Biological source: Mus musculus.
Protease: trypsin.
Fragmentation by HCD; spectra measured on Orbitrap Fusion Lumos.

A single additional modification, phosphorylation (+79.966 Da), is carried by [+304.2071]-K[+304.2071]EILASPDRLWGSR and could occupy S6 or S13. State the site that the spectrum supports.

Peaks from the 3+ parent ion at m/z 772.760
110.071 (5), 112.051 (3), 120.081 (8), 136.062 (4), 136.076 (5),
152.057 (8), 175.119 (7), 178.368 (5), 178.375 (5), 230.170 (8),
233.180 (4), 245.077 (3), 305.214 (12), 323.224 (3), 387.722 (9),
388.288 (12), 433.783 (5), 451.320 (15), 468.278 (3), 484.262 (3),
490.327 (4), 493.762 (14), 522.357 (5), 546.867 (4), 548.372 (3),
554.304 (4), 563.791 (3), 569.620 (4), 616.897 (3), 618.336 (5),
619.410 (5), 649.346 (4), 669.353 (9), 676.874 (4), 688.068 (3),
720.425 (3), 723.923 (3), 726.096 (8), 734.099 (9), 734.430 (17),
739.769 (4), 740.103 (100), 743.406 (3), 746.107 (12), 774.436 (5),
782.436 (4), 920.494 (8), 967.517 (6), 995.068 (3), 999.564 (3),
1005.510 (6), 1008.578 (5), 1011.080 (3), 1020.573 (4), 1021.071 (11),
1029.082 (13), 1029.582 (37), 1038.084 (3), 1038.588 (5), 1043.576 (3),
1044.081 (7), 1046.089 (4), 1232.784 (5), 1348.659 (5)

Site: S6. Peptide: [+304.2071]-K[+304.2071]EILAS[+79.9663]PDRLWGSR. For y6++ at 387.722, y8++ at 493.762 and y6 at 774.436, S6 gives a match and placement on S13 gives none.

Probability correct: 99%
Identified fragments: 175.12 [y1]; 618.34 [y5]; 774.44 [y6]; 387.72 [y6++]; 493.76 [y8++]; 433.78 [b2++]; 490.33 [b3++]; 546.87 [b4++]; 999.56 [b11++]; 563.79 [y10-H3PO4++]; 676.87 [y12-H3PO4++]; 1232.78 [b6-H3PO4]; 616.90 [b6-H3PO4++]; 740.10 [precursor-H3PO4+++]; 305.21 [intact tag]